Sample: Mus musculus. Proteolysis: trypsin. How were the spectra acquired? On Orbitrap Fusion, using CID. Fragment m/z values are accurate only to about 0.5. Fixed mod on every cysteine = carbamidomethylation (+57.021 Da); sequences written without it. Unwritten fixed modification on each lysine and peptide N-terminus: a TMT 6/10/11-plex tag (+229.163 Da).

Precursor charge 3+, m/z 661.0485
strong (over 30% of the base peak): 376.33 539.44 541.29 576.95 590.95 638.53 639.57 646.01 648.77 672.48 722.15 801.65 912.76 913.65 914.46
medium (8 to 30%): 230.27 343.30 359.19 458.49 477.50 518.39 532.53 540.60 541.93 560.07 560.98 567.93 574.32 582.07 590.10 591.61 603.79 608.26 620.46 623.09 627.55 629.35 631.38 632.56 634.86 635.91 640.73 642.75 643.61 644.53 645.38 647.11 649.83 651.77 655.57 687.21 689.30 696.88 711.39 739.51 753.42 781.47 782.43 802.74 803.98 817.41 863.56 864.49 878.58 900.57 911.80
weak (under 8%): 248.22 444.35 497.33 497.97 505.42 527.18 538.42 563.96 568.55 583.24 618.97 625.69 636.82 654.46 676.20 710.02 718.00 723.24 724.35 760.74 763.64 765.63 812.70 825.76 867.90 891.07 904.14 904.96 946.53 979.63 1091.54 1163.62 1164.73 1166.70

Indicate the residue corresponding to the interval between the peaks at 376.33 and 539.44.
The gap equals 163.11 and corresponds to tyrosine (Y), which has a residue mass of 163.06.

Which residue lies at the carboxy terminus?
K (lysine).

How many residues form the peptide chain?
Residues: 10.

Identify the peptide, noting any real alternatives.
- EKLHDVDFYK [90%]

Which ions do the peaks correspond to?
- 376.33: y1
- 532.53: b5-H2O++
- 539.44: y2
- 540.60: y2 13C
- 541.29: b5++
- 576.95: y7++
- 582.07: b6-H2O++
- 590.95: b6++
- 648.77: b7++
- 722.15: b8++
- 801.65: y4 or a3
- 900.57: y5

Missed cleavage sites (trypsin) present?
Missed after K2; count 1.